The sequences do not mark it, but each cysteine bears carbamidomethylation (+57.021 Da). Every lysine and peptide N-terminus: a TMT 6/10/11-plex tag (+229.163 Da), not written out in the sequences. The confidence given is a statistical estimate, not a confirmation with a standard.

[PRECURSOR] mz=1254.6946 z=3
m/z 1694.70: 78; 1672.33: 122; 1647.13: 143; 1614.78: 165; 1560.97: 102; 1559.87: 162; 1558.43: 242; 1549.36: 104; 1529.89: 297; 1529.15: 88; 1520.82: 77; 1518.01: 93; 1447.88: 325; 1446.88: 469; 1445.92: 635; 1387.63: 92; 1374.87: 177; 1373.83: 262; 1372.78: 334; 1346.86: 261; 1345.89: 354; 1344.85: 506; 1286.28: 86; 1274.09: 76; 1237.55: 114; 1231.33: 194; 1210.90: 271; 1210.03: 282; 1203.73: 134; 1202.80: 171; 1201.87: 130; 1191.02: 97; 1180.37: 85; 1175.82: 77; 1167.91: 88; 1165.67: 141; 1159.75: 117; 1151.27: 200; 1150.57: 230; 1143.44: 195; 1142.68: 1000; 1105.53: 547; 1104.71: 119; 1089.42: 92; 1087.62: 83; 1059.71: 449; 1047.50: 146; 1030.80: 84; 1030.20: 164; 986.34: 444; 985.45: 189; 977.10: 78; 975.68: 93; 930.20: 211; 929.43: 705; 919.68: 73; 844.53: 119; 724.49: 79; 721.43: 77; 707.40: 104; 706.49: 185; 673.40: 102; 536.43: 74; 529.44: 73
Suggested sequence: LDVENSSEVAVSVLNALFSITPLSELVGLCK, 0.90
Matched intensity: 37%
Bond coverage: 8 of 30
Protein: Condensin complex subunit 3 (NCAPG, Q9BPX3)
Residues: 288-318
Measured neutral mass: 3761.062 Da
Peak annotations: a3 (529.44), y2 (536.43), y4 (706.49), y4 isotope (707.40), b16++ (929.43), b17++ (985.45), b9 (1202.80), b9 isotope (1203.73), b21++ (1210.03), y10 (1344.85), y10 isotope (1345.89), b11 (1372.78), b11 isotope (1373.83), y11 (1445.92), y11 isotope (1446.88), b27++ (1529.15), y27-H2O++ (1529.89)

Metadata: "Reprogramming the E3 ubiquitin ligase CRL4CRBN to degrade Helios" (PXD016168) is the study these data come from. The sample material stems from Homo sapiens. Conditions of this sample: run type: fraction series; strain: Jurkat; material: cells; health: T-cell acute lymphoblastic leukemia cell line; time: 4 hours; tmt channels: vehicle (DMSO) x3, ALV1 1 µM, ALV2 1 µM; fraction: 16. Digestion of the proteins employed trypsin. Recorded with CID fragmentation (instrument: Orbitrap Fusion Lumos). Fragments were measured at unit resolution, so match them within 0.5 m/z.